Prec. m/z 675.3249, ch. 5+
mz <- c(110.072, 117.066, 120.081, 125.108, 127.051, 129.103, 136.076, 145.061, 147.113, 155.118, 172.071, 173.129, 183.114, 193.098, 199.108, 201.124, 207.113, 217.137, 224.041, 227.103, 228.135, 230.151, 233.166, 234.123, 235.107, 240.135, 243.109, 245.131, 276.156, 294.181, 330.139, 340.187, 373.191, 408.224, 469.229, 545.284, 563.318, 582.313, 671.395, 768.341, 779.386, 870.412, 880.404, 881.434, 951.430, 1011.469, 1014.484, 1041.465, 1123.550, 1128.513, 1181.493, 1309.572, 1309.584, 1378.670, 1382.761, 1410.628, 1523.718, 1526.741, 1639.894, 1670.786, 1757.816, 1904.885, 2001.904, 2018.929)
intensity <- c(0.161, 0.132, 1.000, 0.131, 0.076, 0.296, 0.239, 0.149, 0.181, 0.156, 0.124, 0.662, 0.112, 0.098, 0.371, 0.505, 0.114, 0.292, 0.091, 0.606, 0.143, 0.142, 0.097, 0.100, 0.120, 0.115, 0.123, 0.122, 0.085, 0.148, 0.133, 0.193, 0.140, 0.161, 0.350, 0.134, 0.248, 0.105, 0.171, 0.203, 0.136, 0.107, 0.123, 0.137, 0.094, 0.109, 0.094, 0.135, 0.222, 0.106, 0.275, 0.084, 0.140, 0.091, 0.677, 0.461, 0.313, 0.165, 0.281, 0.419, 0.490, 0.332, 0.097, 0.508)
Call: LSGGGAVYHDLGNLNFSFITKDDGDSFHNFK
Reliability: confident
Monoisotopic mass: 3371.5847 Da | Mass error: +1.0 ppm | Intensity explained: 58% | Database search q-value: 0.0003 | Taxon: Bacillus subtilis | Precursor neutral mass: 3371.588 Da
Identified fragments:
* 110.072 = Imm-H
* 117.066 = int(SG-CO)
* 120.081 = Imm-F
* 127.051 = int(SG-H2O)
* 129.103 = y1-H2O
* 136.076 = Imm-Y
* 145.061 = int(SG)
* 147.113 = y1
* 172.071 = int(GN)
* 173.129 = a2
* 183.114 = b2-H2O
* 201.124 = b2
* 207.113 = int(FS-CO)
* 228.135 = int(NL)
* 230.151 = a3
* 235.107 = int(FS)
* 240.135 = b3-H2O
* 243.109 = int(GGGA)
* 294.181 = y2
* 408.224 = y3
* 545.284 = y4
* 779.386 = y6
* 870.412 = y15-H2O++
* 951.430 = y8
* 1181.493 = y10
* 1309.584 = y11
* 1410.628 = y12
* 1523.718 = y13
* 1670.786 = y14
* 1757.816 = y15
* 1904.885 = y16
* 2001.904 = y17-NH3
* 2018.929 = y17

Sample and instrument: In terms of species, the sample is from Bacillus subtilis subsp. subtilis str. 168. Sample conditions: strain: 168. Digestion was done with trypsin. What were the spectra measured on? Q Exactive.